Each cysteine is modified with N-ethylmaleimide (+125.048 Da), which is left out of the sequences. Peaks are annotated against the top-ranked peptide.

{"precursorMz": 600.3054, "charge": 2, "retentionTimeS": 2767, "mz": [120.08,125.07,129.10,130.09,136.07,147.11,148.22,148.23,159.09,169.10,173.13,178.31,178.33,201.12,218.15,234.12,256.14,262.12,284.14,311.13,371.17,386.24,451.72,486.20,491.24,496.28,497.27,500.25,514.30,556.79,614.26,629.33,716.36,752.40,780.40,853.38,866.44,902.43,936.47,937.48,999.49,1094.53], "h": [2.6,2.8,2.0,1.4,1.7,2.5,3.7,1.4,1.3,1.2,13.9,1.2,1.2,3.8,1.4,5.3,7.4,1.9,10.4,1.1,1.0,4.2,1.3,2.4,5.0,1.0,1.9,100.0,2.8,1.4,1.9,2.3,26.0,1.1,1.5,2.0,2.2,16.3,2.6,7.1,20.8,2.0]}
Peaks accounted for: 147.11 [y1 +K]; 218.15 [y2 +A]; 386.24 [y4 +PA]; 514.30 [y5 +Q]; 629.33 [y6 +D]; 716.36 [y7 +S]; 902.43 [y8 +W]; 451.72 [y8 2+]; 999.49 [y9 +P]; 500.25 [y9 2+]; 556.79 [y10 2+ +L]; 201.12 [b2 +SL]; 129.10 [y1-H2O]; 130.09 [y1-NH3]; 497.27 [y5-NH3]; 491.24 [y9-H2O 2+]; 173.13 [a2]; 169.10 [internal-PA]; 256.14 [internal-PW-CO]; 284.14 [internal-PW]; 371.17 [internal-PWS]; 486.20 [internal-PWSD]; 614.26 [internal-PWSDQ]; 159.09 [immonium W]
Match: SLPWSDQPAAK
P(correct): 99%
Monoisotopic mass: 1198.5982 Da
Error: -1.7 ppm
Explained intensity: 85%
Observed mass: 1198.596 Da

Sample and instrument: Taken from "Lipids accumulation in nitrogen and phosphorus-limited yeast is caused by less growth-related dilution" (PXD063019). Species in the dataset: Yarrowia lipolytica and Rhodotorula toruloides. The sample: strain: IFO0880; material: cells; method: label-free data-dependent acquisition, Orbitrap Fusion Lumos. The peptides result from digestion with trypsin. Which fragmentation method? HCD.